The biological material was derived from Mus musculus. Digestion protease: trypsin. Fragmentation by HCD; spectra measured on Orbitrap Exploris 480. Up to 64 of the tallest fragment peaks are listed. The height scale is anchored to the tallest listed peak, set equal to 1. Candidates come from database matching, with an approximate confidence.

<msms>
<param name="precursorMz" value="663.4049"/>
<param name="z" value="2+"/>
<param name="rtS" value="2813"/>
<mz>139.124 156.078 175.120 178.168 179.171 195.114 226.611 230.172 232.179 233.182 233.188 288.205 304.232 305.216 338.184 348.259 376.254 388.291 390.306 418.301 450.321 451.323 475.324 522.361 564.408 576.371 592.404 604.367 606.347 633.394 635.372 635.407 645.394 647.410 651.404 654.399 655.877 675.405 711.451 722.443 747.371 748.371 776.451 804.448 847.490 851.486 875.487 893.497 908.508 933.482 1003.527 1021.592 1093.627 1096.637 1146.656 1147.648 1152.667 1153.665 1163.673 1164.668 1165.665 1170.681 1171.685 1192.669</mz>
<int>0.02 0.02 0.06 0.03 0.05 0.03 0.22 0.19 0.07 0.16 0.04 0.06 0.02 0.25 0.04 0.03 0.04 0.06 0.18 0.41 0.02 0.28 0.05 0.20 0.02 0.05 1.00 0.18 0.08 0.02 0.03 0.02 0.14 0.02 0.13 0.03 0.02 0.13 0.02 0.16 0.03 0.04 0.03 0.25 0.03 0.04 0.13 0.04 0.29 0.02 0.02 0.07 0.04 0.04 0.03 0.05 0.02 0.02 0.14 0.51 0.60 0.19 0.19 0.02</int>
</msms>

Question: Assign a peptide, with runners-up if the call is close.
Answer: (tmtpro)-IGEAEAK(tmtpro) (prob. 0.99)

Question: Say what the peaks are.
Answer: b1 418.30 | y6 908.51 | y1 451.32 | cleaved tag 305.22 | b5 804.45 | y2 522.36 | a1 390.31 | b3 604.37 | y4 722.44 | b4 675.41 | y3 651.40 | b6 875.49 | a3 576.37 | b2 475.32 | y5 851.49 | a5 776.45 | parent-H2O++ 654.40 | a6 847.49 | a4 647.41 | y3-H2O 633.39

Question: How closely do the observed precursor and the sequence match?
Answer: m/z calculated: 663.3997. Resulting error: +7.9 ppm.

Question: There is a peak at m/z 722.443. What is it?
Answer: Assignment for m/z 722.443: y4, i.e. the last 4 residues (AEAK), charge 1+.

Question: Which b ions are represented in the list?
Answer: b1, b2, b3, b4, b5 and b6.